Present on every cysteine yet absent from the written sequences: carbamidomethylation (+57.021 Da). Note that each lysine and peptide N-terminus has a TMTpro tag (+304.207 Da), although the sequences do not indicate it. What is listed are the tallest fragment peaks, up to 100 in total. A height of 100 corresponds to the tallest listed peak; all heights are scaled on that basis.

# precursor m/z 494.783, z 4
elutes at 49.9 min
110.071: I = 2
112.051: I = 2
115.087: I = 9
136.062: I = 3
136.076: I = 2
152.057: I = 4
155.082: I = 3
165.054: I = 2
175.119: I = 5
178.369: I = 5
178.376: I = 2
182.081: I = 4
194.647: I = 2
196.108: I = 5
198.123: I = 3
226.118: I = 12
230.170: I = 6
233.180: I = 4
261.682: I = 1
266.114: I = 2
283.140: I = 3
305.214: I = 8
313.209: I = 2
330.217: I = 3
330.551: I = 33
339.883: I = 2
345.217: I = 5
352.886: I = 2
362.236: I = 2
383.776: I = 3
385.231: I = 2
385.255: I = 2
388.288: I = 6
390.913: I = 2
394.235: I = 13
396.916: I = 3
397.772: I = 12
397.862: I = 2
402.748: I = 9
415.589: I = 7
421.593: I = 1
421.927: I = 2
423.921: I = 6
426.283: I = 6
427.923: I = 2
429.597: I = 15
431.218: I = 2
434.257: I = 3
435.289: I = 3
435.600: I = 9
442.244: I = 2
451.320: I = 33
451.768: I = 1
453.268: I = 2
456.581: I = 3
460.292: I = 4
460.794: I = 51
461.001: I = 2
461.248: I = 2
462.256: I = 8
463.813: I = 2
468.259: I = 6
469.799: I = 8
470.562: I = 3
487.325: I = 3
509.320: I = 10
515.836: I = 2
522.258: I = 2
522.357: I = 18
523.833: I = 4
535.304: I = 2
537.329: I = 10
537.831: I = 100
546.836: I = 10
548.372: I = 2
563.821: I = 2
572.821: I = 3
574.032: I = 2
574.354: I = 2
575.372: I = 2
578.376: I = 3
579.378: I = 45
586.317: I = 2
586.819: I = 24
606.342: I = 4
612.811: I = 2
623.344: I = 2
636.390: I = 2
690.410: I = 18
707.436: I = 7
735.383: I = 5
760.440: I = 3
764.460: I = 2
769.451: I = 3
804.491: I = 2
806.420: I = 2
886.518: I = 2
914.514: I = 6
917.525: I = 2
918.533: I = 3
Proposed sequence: GKGS[+79.9663]PGPQGAK
Reliability: high
Modifications: phosphorylation on S4; Formula: C65[13C]21H146N17[15N]6O26P; Theoretical neutral mass: 1975.1074 Da; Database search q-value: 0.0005; Protein: Treacle protein (Tcof1, O08784); Species: Mus musculus; Measured neutral mass: 1975.103 Da; Order taken from the database: S4-G6
Peak identities:
537.831: b6-H3PO4++
460.794: b4-H3PO4++
579.378: y3+
451.320: y1+
586.819: b6++
522.357: y2+
690.410: y4-NH3+
394.235: y5-NH3++
226.118: int PQ
397.772: b2++
509.320: b5-H3PO4++
402.748: y5++
305.214: whole tag
707.436: y4+
426.283: b3++
283.140: int GPQ
198.123: int PQ-CO
155.082: int PG
362.236: b1+
804.491: y5+
261.682: y2++

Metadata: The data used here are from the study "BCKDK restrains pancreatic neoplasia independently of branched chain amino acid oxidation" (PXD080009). The sample under study is from Mus musculus. The sample: material: pancreas tissue; extract: phosphopeptide enrichment (Fe-NTA). Digestion: trypsin. How were the spectra acquired? On Orbitrap Fusion Lumos, using HCD.